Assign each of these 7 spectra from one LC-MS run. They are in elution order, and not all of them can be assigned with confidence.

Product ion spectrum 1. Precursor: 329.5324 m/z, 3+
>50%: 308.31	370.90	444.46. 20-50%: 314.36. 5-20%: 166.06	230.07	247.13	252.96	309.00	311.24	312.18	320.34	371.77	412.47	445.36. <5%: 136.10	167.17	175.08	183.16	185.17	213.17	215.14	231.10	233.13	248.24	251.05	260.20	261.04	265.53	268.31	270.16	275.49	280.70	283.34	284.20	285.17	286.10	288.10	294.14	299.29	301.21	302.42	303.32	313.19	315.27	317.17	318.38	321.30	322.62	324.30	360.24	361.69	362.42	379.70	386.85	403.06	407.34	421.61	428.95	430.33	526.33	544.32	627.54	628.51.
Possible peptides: {"VM[+15.9949]LPNLKR": "90%"}
Calculated monoisotopic mass: 985.5743 Da; Backbone bonds with an ion: 4 of 7; Precursor neutral mass: 985.575 Da
Peaks accounted for:
ion	m/z
y6 2+	370.90
y7 2+	444.46
y5 2+	314.36
b2	247.13
y5	627.54
y1	175.08

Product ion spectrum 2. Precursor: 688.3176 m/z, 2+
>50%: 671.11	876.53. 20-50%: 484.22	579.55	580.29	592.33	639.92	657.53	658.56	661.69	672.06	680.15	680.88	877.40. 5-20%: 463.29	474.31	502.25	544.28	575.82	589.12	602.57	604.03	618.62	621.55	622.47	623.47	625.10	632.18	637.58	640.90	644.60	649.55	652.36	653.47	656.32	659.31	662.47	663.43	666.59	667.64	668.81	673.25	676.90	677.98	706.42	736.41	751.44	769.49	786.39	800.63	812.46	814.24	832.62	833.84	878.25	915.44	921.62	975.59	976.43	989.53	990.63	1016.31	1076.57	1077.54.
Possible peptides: unidentified
Precursor neutral mass: 1374.621 Da

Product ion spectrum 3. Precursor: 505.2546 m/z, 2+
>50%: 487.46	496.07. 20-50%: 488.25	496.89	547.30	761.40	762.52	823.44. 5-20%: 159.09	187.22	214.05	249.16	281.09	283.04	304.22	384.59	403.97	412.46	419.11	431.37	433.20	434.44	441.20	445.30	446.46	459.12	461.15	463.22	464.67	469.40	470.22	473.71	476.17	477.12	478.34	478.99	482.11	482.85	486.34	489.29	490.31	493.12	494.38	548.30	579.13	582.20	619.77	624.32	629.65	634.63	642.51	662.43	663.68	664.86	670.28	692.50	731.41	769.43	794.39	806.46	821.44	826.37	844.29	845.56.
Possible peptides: {"TM[+15.9949]VDPFVGK": "60%"}
Precursor neutral mass: 1008.495 Da
Peaks accounted for:
ion	m/z
precursor-H2O 2+	496.07
y7	761.40
y5	547.30
y7 M+1	762.52
b4	463.22
y6	662.43
b7	806.46
b2	249.16
y5 M+1	548.30
y4-NH3	433.20
b4-H2O	445.30

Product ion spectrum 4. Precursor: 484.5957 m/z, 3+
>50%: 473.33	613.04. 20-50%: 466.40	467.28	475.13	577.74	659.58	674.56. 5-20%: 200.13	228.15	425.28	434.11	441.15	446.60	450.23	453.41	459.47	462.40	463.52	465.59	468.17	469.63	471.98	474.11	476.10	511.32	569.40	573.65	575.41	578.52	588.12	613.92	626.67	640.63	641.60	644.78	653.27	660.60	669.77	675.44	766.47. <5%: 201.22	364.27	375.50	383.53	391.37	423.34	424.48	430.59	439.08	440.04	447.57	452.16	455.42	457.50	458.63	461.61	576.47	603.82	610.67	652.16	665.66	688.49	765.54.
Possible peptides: no confident match
Precursor neutral mass: 1450.765 Da

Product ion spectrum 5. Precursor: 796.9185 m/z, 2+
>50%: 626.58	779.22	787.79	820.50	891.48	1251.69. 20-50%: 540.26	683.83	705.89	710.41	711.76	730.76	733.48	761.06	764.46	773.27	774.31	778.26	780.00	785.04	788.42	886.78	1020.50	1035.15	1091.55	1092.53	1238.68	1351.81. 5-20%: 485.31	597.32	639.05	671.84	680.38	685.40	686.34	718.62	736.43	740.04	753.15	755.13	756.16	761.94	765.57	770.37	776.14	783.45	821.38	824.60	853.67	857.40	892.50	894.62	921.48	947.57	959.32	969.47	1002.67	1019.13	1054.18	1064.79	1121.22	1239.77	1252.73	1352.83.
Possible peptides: {"QIIFAEAPQAETFK": "85%"}
Calculated monoisotopic mass: 1591.8246 Da; Backbone bonds with an ion: 6 of 13; Precursor neutral mass: 1591.822 Da
Peaks accounted for:
ion	m/z
precursor-H2O 2+	787.79
y7	820.50
y8	891.48
y11	1238.68
y10	1091.55
y12	1351.81
y9	1020.50
b6-NH3	685.40
y12 M+1	1352.83
y7 M+1	821.38
y8 M+1	892.50
b4-NH3	485.31
y11 M+1	1239.77

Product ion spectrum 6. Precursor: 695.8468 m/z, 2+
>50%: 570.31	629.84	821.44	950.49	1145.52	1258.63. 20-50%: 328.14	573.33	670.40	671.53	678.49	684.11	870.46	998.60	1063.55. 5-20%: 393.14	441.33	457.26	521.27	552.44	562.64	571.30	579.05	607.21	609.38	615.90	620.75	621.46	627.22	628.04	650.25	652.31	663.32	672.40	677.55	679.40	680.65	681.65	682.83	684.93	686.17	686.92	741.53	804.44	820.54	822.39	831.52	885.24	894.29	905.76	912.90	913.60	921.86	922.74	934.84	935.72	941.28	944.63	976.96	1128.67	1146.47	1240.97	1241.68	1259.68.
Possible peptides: no peptide assigned
Precursor neutral mass: 1389.679 Da

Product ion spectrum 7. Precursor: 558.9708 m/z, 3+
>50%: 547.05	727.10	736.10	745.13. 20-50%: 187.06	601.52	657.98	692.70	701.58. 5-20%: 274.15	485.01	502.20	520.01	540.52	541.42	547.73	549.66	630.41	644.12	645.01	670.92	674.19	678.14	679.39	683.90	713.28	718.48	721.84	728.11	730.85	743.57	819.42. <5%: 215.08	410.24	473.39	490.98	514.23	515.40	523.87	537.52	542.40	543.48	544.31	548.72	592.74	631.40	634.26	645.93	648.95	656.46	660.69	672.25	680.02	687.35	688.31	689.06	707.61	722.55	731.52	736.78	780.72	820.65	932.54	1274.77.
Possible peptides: not identified
Precursor neutral mass: 1673.891 Da

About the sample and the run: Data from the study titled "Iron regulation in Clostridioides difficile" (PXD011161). The material is from Clostridioides difficile 050-P50-2011. The study examines how Clostridioides difficile adapts to iron limitation and what role the ferric uptake regulator Fur plays, using transcriptomics, proteomics and metabolomics. Wild type and a fur mutant were grown in minimal medium with low (0.2 µM) or high (15 µM) iron and harvested in exponential phase. Conditions of this sample: material: cells (cytoplasmic proteome); genotype: wild type; treatment: low iron; dose: 0.2 µM iron; time: exponential growth phase; medium: Clostridium difficile minimal medium (CDMM). Proteins were proteolysed with trypsin. The instrument was LTQ Orbitrap Elite, and the fragmentation method was CID. Low-resolution MS/MS; allow 0.5 m/z on fragment masses.